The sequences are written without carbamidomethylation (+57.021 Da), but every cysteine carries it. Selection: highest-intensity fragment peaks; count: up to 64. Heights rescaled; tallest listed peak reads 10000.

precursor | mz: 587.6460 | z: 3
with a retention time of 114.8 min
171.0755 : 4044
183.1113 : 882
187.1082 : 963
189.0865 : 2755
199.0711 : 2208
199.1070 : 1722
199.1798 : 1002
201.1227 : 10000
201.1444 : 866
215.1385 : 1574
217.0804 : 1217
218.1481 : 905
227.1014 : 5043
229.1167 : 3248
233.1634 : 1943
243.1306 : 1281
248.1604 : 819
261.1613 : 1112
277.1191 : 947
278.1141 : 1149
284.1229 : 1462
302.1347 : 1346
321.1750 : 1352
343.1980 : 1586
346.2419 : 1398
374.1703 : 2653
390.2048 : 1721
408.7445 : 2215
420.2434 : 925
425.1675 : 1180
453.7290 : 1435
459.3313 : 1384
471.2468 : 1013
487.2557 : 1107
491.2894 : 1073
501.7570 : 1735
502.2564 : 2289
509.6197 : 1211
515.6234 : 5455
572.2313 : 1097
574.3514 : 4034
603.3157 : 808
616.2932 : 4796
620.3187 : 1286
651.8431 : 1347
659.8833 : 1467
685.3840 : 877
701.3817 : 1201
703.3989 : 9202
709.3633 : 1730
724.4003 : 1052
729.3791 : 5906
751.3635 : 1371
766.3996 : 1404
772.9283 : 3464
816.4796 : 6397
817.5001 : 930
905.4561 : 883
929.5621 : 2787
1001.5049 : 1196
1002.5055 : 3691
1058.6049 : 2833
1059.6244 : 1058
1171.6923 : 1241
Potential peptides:
1. ESPEFLELIEDLKAK	0.99
PTMs: none
Chemical formula: C80H129N17O27
Precursor error: -4.7 ppm
Matched intensity: 67%
Cleavages seen: 12 of 14
Precursor neutral mass: 1759.916 Da
Residues the ladder does not order: E1-S2, A14-K15
Peak identities:
171.0755 : 4044 <?>
183.1113 : 882 <?>
187.1082 : 963 <?>
189.0865 : 2755 <a2>
199.0711 : 2208 <b2-H2O>
199.1070 : 1722 <int PE-CO>
199.1798 : 1002 <?>
201.1227 : 10000 <y2-NH3>
201.1444 : 866 <?>
215.1385 : 1574 <int LE-CO>
217.0804 : 1217 <b2>
218.1481 : 905 <y2>
227.1014 : 5043 <int PE>
229.1167 : 3248 <int DL>
233.1634 : 1943 <?>
243.1306 : 1281 <int LE>
248.1604 : 819 <?>
261.1613 : 1112 <?>
277.1191 : 947 <int EF>
278.1141 : 1149 <?>
284.1229 : 1462 <?>
302.1347 : 1346 <?>
321.1750 : 1352 <?>
343.1980 : 1586 <y6-H2O(2+)>
346.2419 : 1398 <y3>
374.1703 : 2653 <int PEF>
390.2048 : 1721 <?>
408.7445 : 2215 <y7(2+)>
420.2434 : 925 <?>
425.1675 : 1180 <b4-H2O>
453.7290 : 1435 <?>
459.3313 : 1384 <y4>
471.2468 : 1013 <?>
487.2557 : 1107 <int PEFL>
491.2894 : 1073 <?>
501.7570 : 1735 <?>
502.2564 : 2289 <?>
509.6197 : 1211 <?>
515.6234 : 5455 <y13(3+)>
572.2313 : 1097 <b5-H2O>
574.3514 : 4034 <y5>
603.3157 : 808 <?>
616.2932 : 4796 <int PEFLE>
620.3187 : 1286 <?>
651.8431 : 1347 <?>
659.8833 : 1467 <y11(2+)>
685.3840 : 877 <y6-H2O>
701.3817 : 1201 <?>
703.3989 : 9202 <y6>
709.3633 : 1730 <?>
724.4003 : 1052 <y12(2+)>
729.3791 : 5906 <int PEFLEL>
751.3635 : 1371 <?>
766.3996 : 1404 <?>
772.9283 : 3464 <y13(2+)>
816.4796 : 6397 <y7>
817.5001 : 930 <?>
905.4561 : 883 <?>
929.5621 : 2787 <y8>
1001.5049 : 1196 <?>
1002.5055 : 3691 <?>
1058.6049 : 2833 <y9>
1059.6244 : 1058 <?>
1171.6923 : 1241 <y10>

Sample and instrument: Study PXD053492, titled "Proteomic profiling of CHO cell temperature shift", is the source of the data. Species: Cricetulus griseus. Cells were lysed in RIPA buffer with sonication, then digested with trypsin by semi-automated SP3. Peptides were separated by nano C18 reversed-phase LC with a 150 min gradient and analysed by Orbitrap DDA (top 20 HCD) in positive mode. Conditions of this sample: strain: CHO-K1 (monoclonal antibody producing); material: cells; medium: SFM-II; treatment: temperature shift to 31 °C. For digestion, trypsin was used. Recorded with HCD fragmentation (instrument: Orbitrap Eclipse).